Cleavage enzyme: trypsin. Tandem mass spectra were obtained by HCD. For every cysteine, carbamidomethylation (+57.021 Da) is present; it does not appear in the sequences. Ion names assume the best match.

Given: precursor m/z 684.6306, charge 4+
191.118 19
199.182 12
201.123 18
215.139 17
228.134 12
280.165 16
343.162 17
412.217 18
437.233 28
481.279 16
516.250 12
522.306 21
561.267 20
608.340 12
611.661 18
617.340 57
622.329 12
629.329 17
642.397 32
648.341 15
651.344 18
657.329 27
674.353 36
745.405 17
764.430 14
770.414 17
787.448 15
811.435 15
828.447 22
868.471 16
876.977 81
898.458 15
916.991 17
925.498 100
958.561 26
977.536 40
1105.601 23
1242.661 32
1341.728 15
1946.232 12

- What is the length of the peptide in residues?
  25 residues in total.

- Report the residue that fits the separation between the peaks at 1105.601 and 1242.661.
  The separation is 137.060, consistent with histidine (H) at residue mass 137.059.

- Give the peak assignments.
  y4 = 522.306, y5 = 651.344, y6 = 764.430, y8 = 977.536, y9 = 1105.601, y10 = 1242.661, y11 = 1341.728, y15^2 = 828.447, y16^2 = 876.977, y17^2 = 925.498, y17^3 = 617.340, b5 = 561.267, b6 = 674.353, y16-NH3^2 = 868.471, y17-NH3^2 = 916.991, b6-NH3 = 657.329, b7-NH3 = 770.414, a2 = 191.118, int. NL = 228.134, int. DNL = 343.162, int. PGSGI = 412.217

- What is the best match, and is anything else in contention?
  AFDNLLIVPPGSGIVHQVNLEYLAR
Reliability: 0.99
Lower-ranked matches: none

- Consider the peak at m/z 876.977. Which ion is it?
  The peak at m/z 876.977 belongs to y16^2, i.e. the last 16 residues (PGSGIVHQVNLEYLAR), charge 2+.

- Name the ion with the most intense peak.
  m/z 925.498 represents y17^2, namely the last 17 residues (PPGSGIVHQVNLEYLAR), charge 2+.